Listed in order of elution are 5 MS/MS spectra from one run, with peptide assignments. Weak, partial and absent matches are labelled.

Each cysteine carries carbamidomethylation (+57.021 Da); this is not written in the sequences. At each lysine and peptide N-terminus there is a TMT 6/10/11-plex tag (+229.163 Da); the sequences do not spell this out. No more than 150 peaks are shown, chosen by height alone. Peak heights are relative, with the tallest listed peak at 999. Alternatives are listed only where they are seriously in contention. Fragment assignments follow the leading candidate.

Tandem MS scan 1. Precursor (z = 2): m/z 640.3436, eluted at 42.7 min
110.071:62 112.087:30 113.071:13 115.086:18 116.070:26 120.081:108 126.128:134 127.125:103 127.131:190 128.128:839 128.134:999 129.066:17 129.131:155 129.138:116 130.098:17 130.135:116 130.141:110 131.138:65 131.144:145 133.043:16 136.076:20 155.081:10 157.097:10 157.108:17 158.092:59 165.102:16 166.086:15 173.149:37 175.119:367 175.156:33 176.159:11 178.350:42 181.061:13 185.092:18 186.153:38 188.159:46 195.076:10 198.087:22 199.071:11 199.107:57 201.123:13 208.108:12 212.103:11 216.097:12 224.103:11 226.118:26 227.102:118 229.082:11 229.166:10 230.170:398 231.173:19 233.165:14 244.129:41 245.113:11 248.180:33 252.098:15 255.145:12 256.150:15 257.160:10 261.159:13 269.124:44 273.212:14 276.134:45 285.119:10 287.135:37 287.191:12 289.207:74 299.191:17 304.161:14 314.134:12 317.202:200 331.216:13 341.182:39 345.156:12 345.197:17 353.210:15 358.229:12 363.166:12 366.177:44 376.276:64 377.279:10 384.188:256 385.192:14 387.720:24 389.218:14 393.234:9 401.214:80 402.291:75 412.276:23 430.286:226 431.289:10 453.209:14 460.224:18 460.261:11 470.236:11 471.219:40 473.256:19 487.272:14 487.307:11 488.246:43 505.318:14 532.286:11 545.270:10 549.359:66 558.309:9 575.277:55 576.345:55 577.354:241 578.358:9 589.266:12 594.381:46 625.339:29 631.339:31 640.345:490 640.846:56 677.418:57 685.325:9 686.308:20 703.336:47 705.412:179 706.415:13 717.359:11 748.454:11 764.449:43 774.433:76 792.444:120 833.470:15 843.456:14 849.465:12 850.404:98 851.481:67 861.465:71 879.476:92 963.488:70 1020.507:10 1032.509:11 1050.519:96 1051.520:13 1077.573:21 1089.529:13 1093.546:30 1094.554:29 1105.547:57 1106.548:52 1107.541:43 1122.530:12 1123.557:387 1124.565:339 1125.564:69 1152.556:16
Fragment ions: 175.119 = y1 +R, 304.161 = y2 +E, 401.214 = y3 +P, 488.246 = y4 +S, 575.277 = y5 +S, 703.336 = y6 +Q, 850.404 = y7 +F, 963.488 = y8 +I, 317.202 = b1 +S, 430.286 = b2 +I, 577.354 = b3 +F, 705.412 = b4 +Q, 792.444 = b5 +S, 879.476 = b6 +S, 157.108 = y1-H2O, 158.092 = y1-NH3, 287.135 = y2-NH3, 384.188 = y3-NH3, 470.236 = y4-H2O, 471.219 = y4-NH3, 685.325 = y6-H2O, 686.308 = y6-NH3, 412.276 = b2-H2O, 774.433 = b5-H2O, 861.465 = b6-H2O, 289.207 = a1, 402.291 = a2, 549.359 = a3, 677.418 = a4, 764.449 = a5, 851.481 = a6, 631.339 = precursor-H2O²⁺, 640.345 = precursor²⁺, 157.097 = internal SP-CO, 185.092 = internal SP, 198.087 = internal QS-H2O, 199.107 = internal PE-CO, 216.097 = internal QS, 227.102 = internal PE, 233.165 = internal IF-CO, 261.159 = internal IF, 276.134 = internal FQ, 314.134 = internal SPE, 345.156 = internal FQS-H2O, 363.166 = internal FQS, 389.218 = internal IFQ, 112.087 = imm(R-NH3), 120.081 = imm(F), 230.170 = tag ion, 126.128 = tag reporter, 127.125 = tag reporter, 127.131 = tag reporter, 128.128 = tag reporter, 128.134 = tag reporter, 129.131 = tag reporter, 129.138 = tag reporter, 130.135 = tag reporter, 130.141 = tag reporter, 131.138 = tag reporter, 131.144 = tag reporter, 231.173 = tag ion isotope, 385.192 = y3-NH3 isotope, 431.289 = b2 isotope, 578.358 = b3 isotope, 640.846 = precursor²⁺ isotope, 706.415 = b4 isotope
Sequence: SIFQSSPER
Confidence: 0.50
Alternative assignments: SLFQSSPER 0.50
I/L variants: identical fragment masses.

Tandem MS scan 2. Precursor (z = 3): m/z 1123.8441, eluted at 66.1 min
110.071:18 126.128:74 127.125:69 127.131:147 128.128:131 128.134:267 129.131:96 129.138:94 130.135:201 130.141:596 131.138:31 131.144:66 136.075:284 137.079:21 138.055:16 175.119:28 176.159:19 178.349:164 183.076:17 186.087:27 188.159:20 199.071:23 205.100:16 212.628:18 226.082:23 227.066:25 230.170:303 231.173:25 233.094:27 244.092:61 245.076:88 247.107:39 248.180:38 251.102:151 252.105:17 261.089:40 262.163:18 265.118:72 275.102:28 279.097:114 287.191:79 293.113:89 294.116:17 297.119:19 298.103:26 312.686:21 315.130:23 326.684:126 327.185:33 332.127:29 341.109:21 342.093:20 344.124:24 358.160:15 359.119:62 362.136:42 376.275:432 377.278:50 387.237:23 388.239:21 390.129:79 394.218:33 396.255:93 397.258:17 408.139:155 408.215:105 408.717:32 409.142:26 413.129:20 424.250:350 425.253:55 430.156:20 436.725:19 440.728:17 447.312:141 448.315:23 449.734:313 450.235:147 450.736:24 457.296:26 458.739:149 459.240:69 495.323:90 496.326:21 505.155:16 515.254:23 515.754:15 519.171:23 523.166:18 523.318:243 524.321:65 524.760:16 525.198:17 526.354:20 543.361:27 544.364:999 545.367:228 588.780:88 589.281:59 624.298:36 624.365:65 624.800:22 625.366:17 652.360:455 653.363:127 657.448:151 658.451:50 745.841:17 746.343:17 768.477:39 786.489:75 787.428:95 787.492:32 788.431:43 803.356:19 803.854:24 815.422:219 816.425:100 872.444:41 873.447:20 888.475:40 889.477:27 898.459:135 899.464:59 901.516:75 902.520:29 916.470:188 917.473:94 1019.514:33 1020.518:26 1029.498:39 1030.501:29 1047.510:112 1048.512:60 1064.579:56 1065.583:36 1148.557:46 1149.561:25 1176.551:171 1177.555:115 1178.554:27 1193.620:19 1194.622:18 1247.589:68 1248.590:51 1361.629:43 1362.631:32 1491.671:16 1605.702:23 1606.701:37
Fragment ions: 376.275 = y1 +K, 447.312 = y2 +A, 544.364 = y3 +P, 657.448 = y4 +L, 786.489 = y5 +E, 901.516 = y6 +D, 1064.579 = y7 +Y, 1193.620 = y8 +E, 287.191 = b1 +G, 424.250 = b2 +H, 212.628 = b2²⁺, 523.318 = b3 +V, 262.163 = b3²⁺, 652.360 = b4 +E, 326.684 = b4²⁺, 815.422 = b5 +Y, 408.215 = b5²⁺, 916.470 = b6 +T, 458.739 = b6²⁺, 1047.510 = b7 +M, 1176.551 = b8 +E, 588.780 = b8²⁺, 1247.589 = b9 +A, 624.298 = b9²⁺, 1361.629 = b10 +N, 745.841 = b11²⁺ +E, 1605.702 = b12 +D, 803.356 = b12²⁺, 526.354 = y3-H2O, 768.477 = y5-H2O, 898.459 = b6-H2O, 449.734 = b6-H2O²⁺, 1029.498 = b7-H2O, 515.254 = b7-H2O²⁺, 396.255 = a2, 495.323 = a3, 624.365 = a4, 787.428 = a5, 888.475 = a6, 1019.514 = a7, 1148.557 = a8, 186.087 = internal AN, 205.100 = internal TM-CO, 226.082 = internal NE-H2O, 227.066 = internal ED-H2O, 233.094 = internal TM, 244.092 = internal NE, 245.076 = internal ED, 247.107 = internal YT-H2O, 251.102 = internal DY-CO, 261.089 = internal ME, 265.118 = internal YT, 275.102 = internal EY-H2O, 279.097 = internal DY, 293.113 = internal EY, 297.119 = internal EAN-H2O, 315.130 = internal EAN, 332.127 = internal MEA, 341.109 = internal NED-H2O, 344.124 = internal TME-H2O, 358.160 = internal DEL, 359.119 = internal NED, 362.136 = internal TME, 390.129 = internal EDY-H2O, 408.139 = internal EDY, 430.156 = internal ANED, 523.166 = internal DYED, 525.198 = internal EYTM, 110.071 = imm(H), 136.075 = imm(Y), 230.170 = tag ion, 126.128 = tag reporter, 127.125 = tag reporter, 127.131 = tag reporter, 128.128 = tag reporter, 128.134 = tag reporter, 129.131 = tag reporter, 129.138 = tag reporter, 130.135 = tag reporter, 130.141 = tag reporter, 131.138 = tag reporter, 131.144 = tag reporter, 137.079 = imm(Y) isotope, 231.173 = tag ion isotope, 252.105 = internal DY-CO isotope, 294.116 = internal EY isotope, 327.185 = b4²⁺ isotope, 377.278 = y1 isotope, 397.258 = a2 isotope, 408.717 = b5²⁺ isotope, 409.142 = internal EDY isotope, 425.253 = b2 isotope, 448.315 = y2 isotope, 450.235 = b6-H2O²⁺ isotope, 450.736 = b6-H2O²⁺ 2nd isotope, 459.240 = b6²⁺ isotope, 496.326 = a3 isotope, 515.754 = b7-H2O²⁺ isotope, 524.321 = b3 isotope, 545.367 = y3 isotope, 589.281 = b8²⁺ isotope, 624.800 = b9²⁺ isotope, 625.366 = a4 isotope, 653.363 = b4 isotope, 658.451 = y4 isotope, 746.343 = b11²⁺ isotope, 787.492 = y5 isotope, 788.431 = a5 isotope, 803.854 = b12²⁺ isotope, 816.425 = b5 isotope, 889.477 = a6 isotope, 899.464 = b6-H2O isotope, 902.520 = y6 isotope, 917.473 = b6 isotope, 1020.518 = a7 isotope, 1030.501 = b7-H2O isotope, 1048.512 = b7 isotope, 1065.583 = y7 isotope, 1149.561 = a8 isotope, 1177.555 = b8 isotope, 1178.554 = b8 2nd isotope, 1194.622 = y8 isotope, 1248.590 = b9 isotope, 1362.631 = b10 isotope, 1606.701 = b12 isotope
Sequence: GHVEYTMEANEDYEDYEYDELPAK isolated at M+1
Confidence: 0.99
Calculated monoisotopic mass: 3367.5120 Da
Explained intensity: 94%
Bond coverage: 20 of 23
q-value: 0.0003
Order taken from the database: Y13-Y16

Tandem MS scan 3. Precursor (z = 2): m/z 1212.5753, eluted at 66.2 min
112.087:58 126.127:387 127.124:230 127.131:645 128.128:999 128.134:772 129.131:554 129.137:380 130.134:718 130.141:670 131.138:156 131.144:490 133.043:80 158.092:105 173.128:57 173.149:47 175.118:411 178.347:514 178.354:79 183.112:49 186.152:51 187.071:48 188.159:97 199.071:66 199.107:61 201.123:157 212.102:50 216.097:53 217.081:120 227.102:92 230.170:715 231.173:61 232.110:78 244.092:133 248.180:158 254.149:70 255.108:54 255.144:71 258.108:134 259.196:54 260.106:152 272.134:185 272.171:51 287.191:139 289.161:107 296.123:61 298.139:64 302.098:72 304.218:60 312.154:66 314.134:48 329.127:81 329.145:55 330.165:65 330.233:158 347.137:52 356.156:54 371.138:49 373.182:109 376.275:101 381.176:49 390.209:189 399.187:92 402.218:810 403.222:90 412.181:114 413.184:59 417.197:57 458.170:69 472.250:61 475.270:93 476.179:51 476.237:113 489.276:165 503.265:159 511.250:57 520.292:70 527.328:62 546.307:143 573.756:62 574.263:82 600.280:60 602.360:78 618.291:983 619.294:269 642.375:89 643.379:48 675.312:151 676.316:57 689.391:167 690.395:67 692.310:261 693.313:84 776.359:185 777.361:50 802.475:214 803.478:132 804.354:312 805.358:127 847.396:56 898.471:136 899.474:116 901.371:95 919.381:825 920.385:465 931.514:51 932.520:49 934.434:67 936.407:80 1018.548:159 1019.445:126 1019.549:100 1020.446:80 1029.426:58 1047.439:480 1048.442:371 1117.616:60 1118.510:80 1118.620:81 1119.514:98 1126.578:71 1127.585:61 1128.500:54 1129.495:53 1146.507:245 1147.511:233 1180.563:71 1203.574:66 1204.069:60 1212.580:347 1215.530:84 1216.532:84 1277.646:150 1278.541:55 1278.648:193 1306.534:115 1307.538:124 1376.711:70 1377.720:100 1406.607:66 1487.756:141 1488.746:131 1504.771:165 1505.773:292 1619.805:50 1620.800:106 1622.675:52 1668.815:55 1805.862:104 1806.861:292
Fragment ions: 175.118 = y1 +R, 289.161 = y2 +N, 390.209 = y3 +T, 489.276 = y4 +V, 602.360 = y5 +I, 689.391 = y6 +S, 802.475 = y7 +I, 931.514 = y8 +E, 1018.548 = y9 +S, 1117.616 = y10 +V, 1277.646 = y11 +C, 1376.711 = y12 +V, 1504.771 = y13 +Q, 1619.805 = y14 +D, 1805.862 = y16 +GE, 287.191 = b1 +G, 402.218 = b2 +D, 503.265 = b3 +T, 618.291 = b4 +D, 675.312 = b5 +G, 804.354 = b6 +E, 919.381 = b7 +D, 1047.439 = b8 +Q, 1146.507 = b9 +V, 1306.534 = b10 +C, 158.092 = y1-NH3, 272.134 = y2-NH3, 373.182 = y3-NH3, 472.250 = y4-NH3, 1487.756 = y13-NH3, 600.280 = b4-H2O, 901.371 = b7-H2O, 1029.426 = b8-H2O, 1128.500 = b9-H2O, 259.196 = a1, 475.270 = a3, 776.359 = a6, 1019.445 = a8, 1118.510 = a9, 1278.541 = a10, 1203.574 = precursor-NH3²⁺, 173.128 = internal IS-CO, 183.112 = internal IS-H2O, 187.071 = internal GE, 199.071 = internal DT-H2O, 201.123 = internal IS, 216.097 = internal TN, 217.081 = internal DT, 232.110 = internal VC-CO, 244.092 = internal DQ, 260.106 = internal VC, 302.098 = internal DGE, 312.154 = internal SEI-H2O, 329.127 = internal CVS-H2O, 330.165 = internal SEI, 347.137 = internal CVS, 417.197 = internal SEIS, 476.179 = internal CVSE, 112.087 = imm(R-NH3), 133.043 = imm(C(cam)), 230.170 = tag ion, 126.127 = tag reporter, 127.124 = tag reporter, 127.131 = tag reporter, 128.128 = tag reporter, 128.134 = tag reporter, 129.131 = tag reporter, 129.137 = tag reporter, 130.134 = tag reporter, 130.141 = tag reporter, 131.138 = tag reporter, 131.144 = tag reporter, 231.173 = tag ion isotope, 403.222 = b2 isotope, 619.294 = b4 isotope, 676.316 = b5 isotope, 690.395 = y6 isotope, 777.361 = a6 isotope, 803.478 = y7 isotope, 805.358 = b6 isotope, 920.385 = b7 isotope, 932.520 = y8 isotope, 1019.549 = y9 isotope, 1020.446 = a8 isotope, 1048.442 = b8 isotope, 1118.620 = y10 isotope, 1119.514 = a9 isotope, 1129.495 = b9-H2O isotope, 1147.511 = b9 isotope, 1204.069 = precursor-NH3²⁺ isotope, 1278.648 = y11 isotope, 1307.538 = b10 isotope, 1377.720 = y12 isotope, 1505.773 = y13 isotope, 1620.800 = y14 isotope, 1806.861 = y16 isotope
Sequence: GDTDGEDQVCVSEISIVTNR isolated at M+1
Confidence: 0.99
Calculated monoisotopic mass: 2422.1485 Da
Explained intensity: 79%
Bond coverage: 19 of 19
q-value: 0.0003
Order taken from the database: none

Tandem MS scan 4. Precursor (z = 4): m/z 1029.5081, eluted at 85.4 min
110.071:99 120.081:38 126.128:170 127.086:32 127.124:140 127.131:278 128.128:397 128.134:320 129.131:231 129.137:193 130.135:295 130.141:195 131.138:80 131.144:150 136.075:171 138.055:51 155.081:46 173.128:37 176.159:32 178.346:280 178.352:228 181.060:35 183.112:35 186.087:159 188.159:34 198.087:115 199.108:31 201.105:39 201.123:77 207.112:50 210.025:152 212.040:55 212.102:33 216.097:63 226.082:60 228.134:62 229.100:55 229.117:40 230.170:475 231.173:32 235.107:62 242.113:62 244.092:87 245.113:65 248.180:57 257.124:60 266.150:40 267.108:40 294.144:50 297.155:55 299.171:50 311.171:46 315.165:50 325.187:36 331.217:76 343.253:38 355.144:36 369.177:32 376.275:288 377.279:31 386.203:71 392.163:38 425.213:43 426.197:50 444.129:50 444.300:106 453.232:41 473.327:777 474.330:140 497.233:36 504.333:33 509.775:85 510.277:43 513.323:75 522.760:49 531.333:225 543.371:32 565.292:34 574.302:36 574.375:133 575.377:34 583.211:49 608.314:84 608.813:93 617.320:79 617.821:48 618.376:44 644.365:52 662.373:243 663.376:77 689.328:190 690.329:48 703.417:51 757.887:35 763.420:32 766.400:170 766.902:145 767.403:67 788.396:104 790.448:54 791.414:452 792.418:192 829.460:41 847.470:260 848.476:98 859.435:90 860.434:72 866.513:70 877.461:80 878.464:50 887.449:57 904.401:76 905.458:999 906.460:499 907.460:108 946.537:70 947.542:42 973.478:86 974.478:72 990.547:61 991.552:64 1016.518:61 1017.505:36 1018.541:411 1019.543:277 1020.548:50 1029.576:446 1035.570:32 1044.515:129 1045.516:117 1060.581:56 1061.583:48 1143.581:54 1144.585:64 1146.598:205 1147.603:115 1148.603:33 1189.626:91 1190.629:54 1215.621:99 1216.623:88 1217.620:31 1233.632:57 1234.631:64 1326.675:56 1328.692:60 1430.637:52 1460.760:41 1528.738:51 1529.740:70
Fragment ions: 376.275 = y1 +K, 473.327 = y2 +P, 574.375 = y3 +T, 703.417 = y4 +E, 790.448 = y5 +S, 847.470 = y6 +G, 946.537 = y7 +V, 1060.581 = y8 +N, 1189.626 = y9 +E, 1326.675 = y10 +H, 1528.738 = y12 +SD, 331.217 = b1 +T, 444.300 = b2 +L, 531.333 = b3 +S, 662.373 = b4 +M, 791.414 = b5 +E, 905.458 = b6 +N, 1018.541 = b7 +I, 1146.598 = b8 +Q, 1233.632 = b9 +S, 1460.760 = b11 +LN, 829.460 = y6-H2O, 513.323 = b3-H2O, 644.365 = b4-H2O, 887.449 = b6-H2O, 1215.621 = b9-H2O, 763.420 = a5, 877.461 = a6, 990.547 = a7, 127.086 = internal GP-CO, 155.081 = internal GP, 173.128 = internal LS-CO, 183.112 = internal LS-H2O, 186.087 = internal NA, 198.087 = internal QS-H2O, 199.108 = internal TP, 201.105 = internal PM-CO, 201.123 = internal LS, 207.112 = internal AY-CO, 216.097 = internal QS, 226.082 = internal EN-H2O, 228.134 = internal NI, 229.100 = internal PM, 235.107 = internal AY, 242.113 = internal SGP, 244.092 = internal EN, 257.124 = internal NAA, 267.108 = internal HE, 297.155 = internal SLN-H2O, 299.171 = internal LNA, 315.165 = internal SLN, 386.203 = internal SLNA, 392.163 = internal PMY, 110.071 = imm(H), 136.075 = imm(Y), 230.170 = tag ion, 126.128 = tag reporter, 127.124 = tag reporter, 127.131 = tag reporter, 128.128 = tag reporter, 128.134 = tag reporter, 129.131 = tag reporter, 129.137 = tag reporter, 130.135 = tag reporter, 130.141 = tag reporter, 131.138 = tag reporter, 131.144 = tag reporter, 231.173 = tag ion isotope, 377.279 = y1 isotope, 474.330 = y2 isotope, 575.377 = y3 isotope, 663.376 = b4 isotope, 792.418 = b5 isotope, 848.476 = y6 isotope, 878.464 = a6 isotope, 906.460 = b6 isotope, 907.460 = b6 2nd isotope, 947.542 = y7 isotope, 991.552 = a7 isotope, 1019.543 = b7 isotope, 1020.548 = b7 2nd isotope, 1061.583 = y8 isotope, 1147.603 = b8 isotope, 1148.603 = b8 2nd isotope, 1190.629 = y9 isotope, 1216.623 = b9-H2O isotope, 1217.620 = b9-H2O 2nd isotope, 1234.631 = b9 isotope, 1529.740 = y12 isotope
Sequence: TLSMENIQSLNAAYATSGPMYLSDHENVGSETPK isolated at M+1
Confidence: 0.99
Calculated monoisotopic mass: 4113.0077 Da
Explained intensity: 72%
Bond coverage: 21 of 33
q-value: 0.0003
Order taken from the database: L10-N11, A12-L22, S23-D24

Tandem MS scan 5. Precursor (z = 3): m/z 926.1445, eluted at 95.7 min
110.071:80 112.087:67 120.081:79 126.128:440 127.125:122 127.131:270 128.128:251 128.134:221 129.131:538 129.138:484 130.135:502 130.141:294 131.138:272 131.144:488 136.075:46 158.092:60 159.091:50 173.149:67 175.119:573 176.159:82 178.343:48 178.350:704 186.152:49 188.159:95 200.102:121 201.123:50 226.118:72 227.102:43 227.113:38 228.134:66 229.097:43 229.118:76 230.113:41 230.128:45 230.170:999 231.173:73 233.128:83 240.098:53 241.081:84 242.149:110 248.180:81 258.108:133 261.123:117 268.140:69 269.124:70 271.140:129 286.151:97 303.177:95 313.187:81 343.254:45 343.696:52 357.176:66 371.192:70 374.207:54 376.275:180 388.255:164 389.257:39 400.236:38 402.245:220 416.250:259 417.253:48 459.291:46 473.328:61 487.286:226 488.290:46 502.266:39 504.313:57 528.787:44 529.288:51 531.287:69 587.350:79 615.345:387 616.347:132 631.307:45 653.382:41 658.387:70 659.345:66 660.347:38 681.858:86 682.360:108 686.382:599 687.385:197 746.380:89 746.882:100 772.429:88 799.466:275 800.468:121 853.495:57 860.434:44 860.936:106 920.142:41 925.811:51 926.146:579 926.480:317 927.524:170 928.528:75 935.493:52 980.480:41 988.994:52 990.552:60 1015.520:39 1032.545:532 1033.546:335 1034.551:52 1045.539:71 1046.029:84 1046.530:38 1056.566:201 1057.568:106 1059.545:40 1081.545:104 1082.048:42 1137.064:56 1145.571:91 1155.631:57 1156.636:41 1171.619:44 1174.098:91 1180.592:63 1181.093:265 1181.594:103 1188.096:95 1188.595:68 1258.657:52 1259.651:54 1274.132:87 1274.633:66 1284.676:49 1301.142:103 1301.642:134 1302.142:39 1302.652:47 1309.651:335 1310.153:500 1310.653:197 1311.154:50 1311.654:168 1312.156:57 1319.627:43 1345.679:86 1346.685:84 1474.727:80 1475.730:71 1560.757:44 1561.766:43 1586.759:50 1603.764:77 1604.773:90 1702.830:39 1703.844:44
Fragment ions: 175.119 = y1 +R, 303.177 = y2 +Q, 402.245 = y3 +V, 531.287 = y4 +E, 659.345 = y5 +Q, 772.429 = y6 +L, 935.493 = y7 +Y, 1032.545 = y8 +P, 681.858 = y11²⁺ +SSR, 746.380 = y12²⁺ +E, 860.434 = y14²⁺ +VE, 988.994 = y16²⁺ +QE, 1180.592 = y20²⁺, 416.250 = b1 +W, 487.286 = b2 +A, 615.345 = b3 +Q, 686.382 = b4 +A, 799.466 = b5 +L, 1056.566 = b7 +QE, 1155.631 = b8 +V, 1284.676 = b9 +E, 158.092 = y1-NH3, 286.151 = y2-NH3, 1015.520 = y8-NH3, 1171.619 = y9-NH3, 1258.657 = y10-NH3, 1345.679 = y11-NH3, 1474.727 = y12-NH3, 1603.764 = y13-NH3, 1702.830 = y14-NH3, 980.480 = y16-NH3²⁺, 388.255 = a1, 459.291 = a2, 587.350 = a3, 658.387 = a4, 920.142 = precursor-NH3³⁺, 925.811 = precursor³⁺, 200.102 = internal AQ, 201.123 = internal EV-CO, 228.134 = internal VQ, 229.118 = internal EV, 230.113 = internal QE-CO, 233.128 = internal PY-CO, 240.098 = internal QE-H2O, 242.149 = internal LQ, 258.108 = internal QE, 261.123 = internal PY, 271.140 = internal AQA, 313.187 = internal QAL, 357.176 = internal QEV, 371.192 = internal LQE, 374.207 = internal PYL, 502.266 = internal PYLQ, 631.307 = internal PYLQE, 112.087 = imm(R-NH3), 136.075 = imm(Y), 159.091 = imm(W), 230.170 = tag ion, 126.128 = tag reporter, 127.125 = tag reporter, 127.131 = tag reporter, 128.128 = tag reporter, 128.134 = tag reporter, 129.131 = tag reporter, 129.138 = tag reporter, 130.135 = tag reporter, 130.141 = tag reporter, 131.138 = tag reporter, 131.144 = tag reporter, 231.173 = tag ion isotope, 389.257 = a1 isotope, 417.253 = b1 isotope, 488.290 = b2 isotope, 616.347 = b3 isotope, 660.347 = y5 isotope, 682.360 = y11²⁺ isotope, 687.385 = b4 isotope, 746.882 = y12²⁺ isotope, 800.468 = b5 isotope, 860.936 = y14²⁺ isotope, 926.146 = precursor³⁺ isotope, 926.480 = precursor³⁺ 2nd isotope, 1033.546 = y8 isotope, 1034.551 = y8 2nd isotope, 1057.568 = b7 isotope, 1156.636 = b8 isotope, 1181.093 = y20²⁺ isotope, 1181.594 = y20²⁺ 2nd isotope, 1259.651 = y10-NH3 isotope, 1346.685 = y11-NH3 isotope, 1475.730 = y12-NH3 isotope, 1604.773 = y13-NH3 isotope, 1703.844 = y14-NH3 isotope
Sequence: WAQALQEVEESSRPYLQEVQR isolated at M+1
Confidence: 0.99
Calculated monoisotopic mass: 2774.4190 Da
Explained intensity: 73%
Bond coverage: 17 of 20
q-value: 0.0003
Order taken from the database: Q6-E7, S11-R13

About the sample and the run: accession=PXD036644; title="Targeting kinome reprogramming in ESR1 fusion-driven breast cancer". Species listed for the study: Homo sapiens and Mus musculus. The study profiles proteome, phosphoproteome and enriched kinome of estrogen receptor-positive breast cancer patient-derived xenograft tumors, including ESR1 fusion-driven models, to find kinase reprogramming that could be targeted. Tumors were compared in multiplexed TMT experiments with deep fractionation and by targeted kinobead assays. Cryo-pulverized tumors lysed in 8M urea, LysC/trypsin digested, TMT11 labelled, high-pH RP fractionated (96 to 25 fractions); Fe-NTA phosphopeptide enrichment; Easy-nLC 1200 with Orbitrap Fusion Lumos, HCD. Recorded for this sample: material: patient-derived xenograft tumor; clinical group: ER-positive breast cancer; fraction: 05. The protease used was trypsin. Ion dissociation was performed by HCD.